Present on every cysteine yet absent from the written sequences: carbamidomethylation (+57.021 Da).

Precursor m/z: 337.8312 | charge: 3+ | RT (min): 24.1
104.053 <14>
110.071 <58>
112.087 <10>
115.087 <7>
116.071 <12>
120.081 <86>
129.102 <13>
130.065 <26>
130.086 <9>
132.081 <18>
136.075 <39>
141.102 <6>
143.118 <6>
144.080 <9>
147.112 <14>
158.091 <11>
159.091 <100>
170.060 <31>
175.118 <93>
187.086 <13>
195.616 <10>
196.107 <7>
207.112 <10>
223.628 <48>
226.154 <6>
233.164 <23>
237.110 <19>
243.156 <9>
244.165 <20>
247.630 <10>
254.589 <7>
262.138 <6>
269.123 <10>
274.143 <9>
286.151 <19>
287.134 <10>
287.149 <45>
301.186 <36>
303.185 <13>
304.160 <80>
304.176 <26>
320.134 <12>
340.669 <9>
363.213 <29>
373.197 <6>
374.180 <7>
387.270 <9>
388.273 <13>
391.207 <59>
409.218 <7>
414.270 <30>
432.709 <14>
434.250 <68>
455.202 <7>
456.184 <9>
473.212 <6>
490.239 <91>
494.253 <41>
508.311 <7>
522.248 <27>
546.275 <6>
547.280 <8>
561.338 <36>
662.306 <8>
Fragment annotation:
104.05,immonium M
112.09,immonium R-NH3
120.08,immonium F
144.08,b2-NH3^2+
158.09,y1-NH3
159.09,immonium W
175.12,y1
196.11,b3^2+
237.11,y3-NH3^2+
286.15,y2-H2O
287.13,y2-NH3
287.15,b2-NH3
304.16,y2
304.18,b2
363.21,a3
373.20,b3-H2O
374.18,b3-NH3
391.21,b3
432.71,y6^2+
473.21,y3-NH3
490.24,y3
494.25,a4
522.25,b4
Suggested sequence: FRSMWER, probability 99%
Modifications: none; Share of listed intensity explained: 54%; Neutral mass: 1010.472 Da

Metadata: The sample originates from Homo sapiens. Digestion enzyme: trypsin. MS/MS fragmentation: HCD.